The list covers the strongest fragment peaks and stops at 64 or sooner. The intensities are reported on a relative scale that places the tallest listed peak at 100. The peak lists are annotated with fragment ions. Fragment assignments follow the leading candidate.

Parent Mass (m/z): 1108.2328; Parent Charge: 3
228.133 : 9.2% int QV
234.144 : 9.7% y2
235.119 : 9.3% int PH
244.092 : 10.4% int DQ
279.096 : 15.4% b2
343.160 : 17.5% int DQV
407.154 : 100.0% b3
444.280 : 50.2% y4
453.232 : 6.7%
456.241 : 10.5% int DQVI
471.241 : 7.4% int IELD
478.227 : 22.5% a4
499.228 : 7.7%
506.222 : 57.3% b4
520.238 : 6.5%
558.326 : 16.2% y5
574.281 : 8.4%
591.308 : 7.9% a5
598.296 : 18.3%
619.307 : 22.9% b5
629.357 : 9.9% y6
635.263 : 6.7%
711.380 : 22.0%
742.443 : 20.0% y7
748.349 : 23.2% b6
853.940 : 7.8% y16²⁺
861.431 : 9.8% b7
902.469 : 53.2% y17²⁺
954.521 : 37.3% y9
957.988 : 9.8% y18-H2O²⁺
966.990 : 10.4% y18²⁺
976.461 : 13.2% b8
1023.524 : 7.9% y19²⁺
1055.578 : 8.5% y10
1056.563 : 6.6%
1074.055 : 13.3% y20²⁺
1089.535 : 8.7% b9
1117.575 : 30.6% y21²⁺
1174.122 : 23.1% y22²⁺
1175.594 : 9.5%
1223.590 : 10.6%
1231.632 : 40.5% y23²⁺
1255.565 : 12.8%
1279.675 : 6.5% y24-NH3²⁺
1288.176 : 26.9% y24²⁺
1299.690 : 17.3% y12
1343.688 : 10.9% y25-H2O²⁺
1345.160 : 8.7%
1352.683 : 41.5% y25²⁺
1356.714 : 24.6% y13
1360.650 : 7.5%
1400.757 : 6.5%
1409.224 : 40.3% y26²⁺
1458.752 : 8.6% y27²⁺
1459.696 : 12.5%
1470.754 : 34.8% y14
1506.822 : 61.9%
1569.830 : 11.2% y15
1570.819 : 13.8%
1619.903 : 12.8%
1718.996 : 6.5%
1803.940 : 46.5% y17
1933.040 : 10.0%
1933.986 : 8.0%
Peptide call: YDQVIELDLSTLEPHVNGPFTPDLANPISK
Estimated confidence: 0.99
Next best: n/a
PTMs: none | Chemical formula: C150H232N36O49 | Precursor mass error: -0.1 ppm | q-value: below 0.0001 | Protein match: Aconitate hydratase, mitochondrial (A0A7M7IW42) | Protein positions: 340-369 | Measured neutral mass: 3321.677 Da

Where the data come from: organism=Nasonia vitripennis. Proteolysis: trypsin. Note that the instrument was Q Exactive HF.